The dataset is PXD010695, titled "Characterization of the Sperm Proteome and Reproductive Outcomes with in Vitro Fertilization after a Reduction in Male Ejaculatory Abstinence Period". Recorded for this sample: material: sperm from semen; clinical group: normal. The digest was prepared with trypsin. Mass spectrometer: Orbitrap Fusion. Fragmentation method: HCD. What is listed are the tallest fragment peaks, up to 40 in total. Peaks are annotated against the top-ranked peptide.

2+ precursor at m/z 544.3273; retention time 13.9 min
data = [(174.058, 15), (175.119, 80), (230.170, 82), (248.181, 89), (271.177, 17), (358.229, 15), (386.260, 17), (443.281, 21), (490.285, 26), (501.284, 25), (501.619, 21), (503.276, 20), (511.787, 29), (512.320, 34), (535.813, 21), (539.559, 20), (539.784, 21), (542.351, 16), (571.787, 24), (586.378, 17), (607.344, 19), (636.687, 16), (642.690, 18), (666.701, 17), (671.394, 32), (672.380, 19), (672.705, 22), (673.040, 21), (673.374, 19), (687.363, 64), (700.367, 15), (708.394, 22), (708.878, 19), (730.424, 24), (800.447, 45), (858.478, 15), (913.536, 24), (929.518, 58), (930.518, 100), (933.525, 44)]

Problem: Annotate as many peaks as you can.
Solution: 175.119 is y1, 230.170 is whole tag, 271.177 is y2-NH3, 358.229 is b1, 512.320 is y4-NH3, 535.813 is precursor-NH3(2+), 687.363 is b4, 730.424 is y6, 800.447 is b5, 913.536 is b6

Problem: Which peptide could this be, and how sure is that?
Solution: (+229.16)-QSNQILR
Match confidence: 95%

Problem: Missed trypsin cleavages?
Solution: Missed sites: 0.

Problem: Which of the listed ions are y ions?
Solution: y1 and y6.